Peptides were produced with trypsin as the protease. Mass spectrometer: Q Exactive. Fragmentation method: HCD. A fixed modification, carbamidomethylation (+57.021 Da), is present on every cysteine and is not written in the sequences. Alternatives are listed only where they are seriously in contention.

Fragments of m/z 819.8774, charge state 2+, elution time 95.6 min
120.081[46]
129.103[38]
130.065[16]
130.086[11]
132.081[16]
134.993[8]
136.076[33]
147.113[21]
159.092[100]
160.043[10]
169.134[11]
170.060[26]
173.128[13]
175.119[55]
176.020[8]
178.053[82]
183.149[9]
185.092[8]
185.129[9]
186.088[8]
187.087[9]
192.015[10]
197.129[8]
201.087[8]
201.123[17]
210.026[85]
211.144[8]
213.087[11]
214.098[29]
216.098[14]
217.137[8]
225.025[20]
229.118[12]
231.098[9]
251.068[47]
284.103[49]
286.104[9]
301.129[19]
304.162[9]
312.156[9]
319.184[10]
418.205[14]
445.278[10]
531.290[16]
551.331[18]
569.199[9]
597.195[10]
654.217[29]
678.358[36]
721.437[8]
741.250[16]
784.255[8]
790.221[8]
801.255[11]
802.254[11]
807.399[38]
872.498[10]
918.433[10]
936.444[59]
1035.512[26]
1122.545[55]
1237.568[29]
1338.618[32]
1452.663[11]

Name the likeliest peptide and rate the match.
WNTDSVEEFLNER
Posterior probability: 0.99

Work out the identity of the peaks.
175.12: y1; 304.16: y2; 418.21: y3; 531.29: y4; 678.36: y5; 807.40: y6; 936.44: y7; 1035.51: y8; 1122.55: y9; 1237.57: y10; 1338.62: y11; 1452.66: y12; 301.13: b2; 918.43: y7-H2O; 284.10: b2-NH3; 201.12: internal VE-CO; 216.10: internal NT; 229.12: internal VE; 120.08: Imm-F; 159.09: Imm-W

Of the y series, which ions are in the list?
y1, y2, y3, y4, y5, y6, y7, y8, y9, y10, y11 and y12.